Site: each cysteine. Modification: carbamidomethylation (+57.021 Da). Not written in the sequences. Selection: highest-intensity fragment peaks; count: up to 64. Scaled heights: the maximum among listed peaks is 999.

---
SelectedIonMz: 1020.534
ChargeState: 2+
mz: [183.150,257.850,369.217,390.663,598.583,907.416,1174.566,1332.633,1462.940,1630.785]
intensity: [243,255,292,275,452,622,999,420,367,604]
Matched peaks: 1174.566 = y11, 907.416 = y8, 1332.633 = y13
Sequence: VTPLPSLASPAVPAPGYCSR
Confidence: 0.60
Also possible: anything else (prob. 0.40)
Precursor neutral mass: 2039.053 Da

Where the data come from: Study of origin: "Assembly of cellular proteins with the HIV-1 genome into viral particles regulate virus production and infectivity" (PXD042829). Source species: Homo sapiens. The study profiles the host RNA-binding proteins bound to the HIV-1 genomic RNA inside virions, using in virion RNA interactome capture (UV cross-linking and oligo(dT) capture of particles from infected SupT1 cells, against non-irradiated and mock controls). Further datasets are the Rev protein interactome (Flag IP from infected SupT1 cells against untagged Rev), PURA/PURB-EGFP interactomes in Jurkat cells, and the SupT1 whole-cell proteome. Experimental condition: strain: Jurkat Flp-In T-REx; material: GFP-trap immunoprecipitate from cell lysate. Proteins were cut into peptides with trypsin. The mass spectrometer used for acquisition was Q Exactive. The peak lists were processed by MaxQuant, which moves fragments of known charge to their 1+ m/z.